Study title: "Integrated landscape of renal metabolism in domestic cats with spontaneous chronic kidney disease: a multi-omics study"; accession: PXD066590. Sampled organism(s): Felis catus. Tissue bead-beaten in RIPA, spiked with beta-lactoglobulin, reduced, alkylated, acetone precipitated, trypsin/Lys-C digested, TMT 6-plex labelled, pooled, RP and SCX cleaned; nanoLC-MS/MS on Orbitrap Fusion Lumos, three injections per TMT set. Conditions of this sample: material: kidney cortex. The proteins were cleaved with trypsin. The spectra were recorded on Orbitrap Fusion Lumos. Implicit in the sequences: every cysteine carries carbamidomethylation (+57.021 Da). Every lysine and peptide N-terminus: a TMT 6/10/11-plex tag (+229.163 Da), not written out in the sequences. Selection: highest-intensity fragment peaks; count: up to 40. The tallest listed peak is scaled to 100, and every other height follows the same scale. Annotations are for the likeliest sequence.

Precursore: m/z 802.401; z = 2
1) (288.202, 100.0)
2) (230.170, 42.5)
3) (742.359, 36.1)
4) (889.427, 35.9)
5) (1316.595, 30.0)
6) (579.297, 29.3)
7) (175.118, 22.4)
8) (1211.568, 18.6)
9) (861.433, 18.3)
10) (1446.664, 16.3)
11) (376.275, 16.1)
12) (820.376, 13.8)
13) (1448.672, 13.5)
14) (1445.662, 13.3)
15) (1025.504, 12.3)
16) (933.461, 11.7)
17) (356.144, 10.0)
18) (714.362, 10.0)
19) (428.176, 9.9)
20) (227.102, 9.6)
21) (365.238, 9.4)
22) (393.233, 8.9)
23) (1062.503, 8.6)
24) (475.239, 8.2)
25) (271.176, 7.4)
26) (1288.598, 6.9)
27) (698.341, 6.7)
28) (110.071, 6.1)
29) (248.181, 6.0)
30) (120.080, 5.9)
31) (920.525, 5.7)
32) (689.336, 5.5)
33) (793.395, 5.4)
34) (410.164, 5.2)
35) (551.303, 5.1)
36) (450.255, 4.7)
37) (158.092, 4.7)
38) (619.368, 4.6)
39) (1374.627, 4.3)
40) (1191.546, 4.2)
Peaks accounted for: {"120.080": "Imm-F", "158.092": "y1-NH3", "175.118": "y1", "230.170": "cleaved tag", "271.176": "y2-NH3", "288.202": "y2", "365.238": "a1", "393.233": "b1", "428.176": "internal PGTGD", "450.255": "b2", "551.303": "a3", "579.297": "b3", "698.341": "y7-NH3", "714.362": "a4", "742.359": "b4", "793.395": "parent-H2O²⁺", "861.433": "a5", "889.427": "b5", "1025.504": "y9", "1211.568": "y11", "1288.598": "a10", "1316.595": "b10"}
Proposed peptides: {"YGEYFPGTGDLR": "99%"}
Molecular formula: C71[13C]4H107N16[15N]O22
Intensity explained: 73%
Precursor neutral mass: 1602.787 Da